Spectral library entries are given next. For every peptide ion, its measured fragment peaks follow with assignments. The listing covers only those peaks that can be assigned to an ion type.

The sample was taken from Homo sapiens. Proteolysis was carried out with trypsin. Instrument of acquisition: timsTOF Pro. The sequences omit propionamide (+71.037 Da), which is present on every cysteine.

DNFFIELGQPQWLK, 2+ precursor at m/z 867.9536
230.079 0.180 [b2]
377.145 0.551 [b3]
506.197 0.170 [b4-H2O]
507.184 0.159 [b4-NH3]
524.218 0.283 [b4]
525.281 0.084 [internal-PQWL]
609.298 0.165 [a5]
637.295 0.304 [b5]
671.387 0.755 [y5]
738.349 0.071 [a6]
766.334 0.111 [b6]
782.420 0.154 [y6-NH3]
839.445 0.457 [y7-NH3]
856.468 1.000 [y7]
862.389 0.071 [b7-NH3]
952.523 0.394 [y8-NH3]
969.546 0.181 [y8]
1098.597 0.507 [y9]
1211.675 0.363 [y10]
Reliability: confident

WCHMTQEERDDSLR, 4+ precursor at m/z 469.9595
375.235 1.000 [y3]
436.717 0.390 [y7-H2O(2+)]
445.720 0.707 [y7(2+)]
490.262 0.393 [y4]
498.192 0.606 [b3]
565.760 0.534 [y9-NH3(2+)]
605.289 0.665 [y5]
615.791 0.199 [y10-H2O(2+)]
624.796 0.429 [y10(2+)]
628.252 0.209 [b9-NH3(2+)]
681.311 0.232 [y11-H2O(2+)]
690.316 0.908 [y11(2+)]
873.401 0.576 [y7-NH3]
Reliability: confident

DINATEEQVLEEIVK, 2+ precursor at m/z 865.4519
343.163 0.496 [b3]
414.200 0.686 [b4]
471.249 0.216 [internal-VLEE]
488.309 0.441 [y4]
497.238 0.174 [b5-H2O]
498.224 0.225 [b5-NH3]
515.245 0.328 [b5]
543.815 0.131 [y9(2+)]
617.351 1.000 [y5]
626.273 0.279 [b6-H2O]
649.851 0.242 [y11-H2O(2+)]
730.440 0.430 [y6]
742.386 0.328 [y13-H2O(2+)]
829.502 0.370 [y7]
856.443 0.284 [prec-H2O(2+)]
901.395 0.156 [b8]
957.562 0.433 [y8]
1000.460 0.284 [b9]
1086.601 0.701 [y9]
1215.641 0.554 [y10]
1216.645 0.708 [y10 M+1]
1316.690 0.774 [y11]
Reliability: confident